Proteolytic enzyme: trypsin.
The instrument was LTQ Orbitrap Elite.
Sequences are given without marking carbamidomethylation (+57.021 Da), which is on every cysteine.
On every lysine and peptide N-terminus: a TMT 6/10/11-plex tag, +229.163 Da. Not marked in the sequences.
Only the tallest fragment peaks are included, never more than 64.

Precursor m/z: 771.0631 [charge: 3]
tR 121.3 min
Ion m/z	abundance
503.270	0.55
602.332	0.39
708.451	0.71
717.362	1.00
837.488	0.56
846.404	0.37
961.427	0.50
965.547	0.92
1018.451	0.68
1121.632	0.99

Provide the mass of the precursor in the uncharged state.
Evaluating 3 × (m/z − 1.00728) gives 2310.167 Da.

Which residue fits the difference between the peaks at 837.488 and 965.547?
Observed difference: 128.059. Matching residue: glutamine (Q). Residue mass: 128.059.

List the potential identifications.
DASVDEDGTAGVQEGLIHIR
Estimated confidence: high, 99%

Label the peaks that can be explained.
708.451 -> y(6); 837.488 -> y(7); 965.547 -> y(8); 1121.632 -> y(10); 503.270 -> b(3); 602.332 -> b(4); 717.362 -> b(5); 846.404 -> b(6); 961.427 -> b(7); 1018.451 -> b(8)

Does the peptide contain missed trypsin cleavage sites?
No site was missed.